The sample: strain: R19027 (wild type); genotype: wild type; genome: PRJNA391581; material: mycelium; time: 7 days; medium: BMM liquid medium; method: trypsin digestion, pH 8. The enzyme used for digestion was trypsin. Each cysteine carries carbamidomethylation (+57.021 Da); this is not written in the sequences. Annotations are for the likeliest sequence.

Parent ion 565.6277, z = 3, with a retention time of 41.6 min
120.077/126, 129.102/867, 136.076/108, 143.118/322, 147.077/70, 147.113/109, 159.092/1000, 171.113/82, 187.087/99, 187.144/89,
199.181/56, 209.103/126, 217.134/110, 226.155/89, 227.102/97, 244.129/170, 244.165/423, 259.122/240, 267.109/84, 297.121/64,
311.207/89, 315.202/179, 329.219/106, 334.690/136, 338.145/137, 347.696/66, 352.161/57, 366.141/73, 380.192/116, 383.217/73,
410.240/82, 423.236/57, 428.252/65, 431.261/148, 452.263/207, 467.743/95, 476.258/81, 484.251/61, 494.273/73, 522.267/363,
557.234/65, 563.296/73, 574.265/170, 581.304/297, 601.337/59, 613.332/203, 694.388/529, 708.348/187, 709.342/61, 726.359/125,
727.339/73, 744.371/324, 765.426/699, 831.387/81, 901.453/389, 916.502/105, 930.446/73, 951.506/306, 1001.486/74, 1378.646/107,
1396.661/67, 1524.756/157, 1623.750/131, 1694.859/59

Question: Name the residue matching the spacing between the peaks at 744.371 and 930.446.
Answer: The gap amounts to 186.075; the matching residue is tryptophan (W) at residue mass 186.079.

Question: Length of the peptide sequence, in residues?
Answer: A total of 15 residues.

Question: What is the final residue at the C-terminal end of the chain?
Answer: Lysine (K)

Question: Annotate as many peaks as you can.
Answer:
m/z 147.113: y1
m/z 244.165: y2
m/z 315.202: y3
m/z 452.263: y4
m/z 581.304: y5
m/z 694.388: y6
m/z 347.696: y6++
m/z 765.426: y7
m/z 383.217: y7++
m/z 951.506: y8
m/z 476.258: y8++
m/z 1396.661: y12
m/z 1524.756: y13
m/z 171.113: b2
m/z 428.252: b4
m/z 613.332: b6
m/z 744.371: b7
m/z 930.446: b8
m/z 1001.486: b9
m/z 726.359: b13++
m/z 129.102: y1-H2O
m/z 226.155: y2-H2O
m/z 563.296: y5-H2O
m/z 467.743: y8-NH3++
m/z 1378.646: y12-H2O
m/z 410.240: b4-H2O
m/z 727.339: b7-NH3
m/z 143.118: a2
m/z 1694.859: precursor
m/z 209.103: HA internal
m/z 267.109: EH internal
m/z 338.145: EHA internal
m/z 380.192: LEH internal
m/z 159.092: imm. W

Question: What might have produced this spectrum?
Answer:
1. GLKEQGMWALEHAPK [0.99]

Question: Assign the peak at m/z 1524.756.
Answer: m/z 1524.756 corresponds to y13, i.e. the last 13 residues (KEQGMWALEHAPK), charge 1+.

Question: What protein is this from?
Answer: Leukotriene A-4 hydrolase homolog (SMACR_09169, A0A8S9A0X3), residues 377 to 391.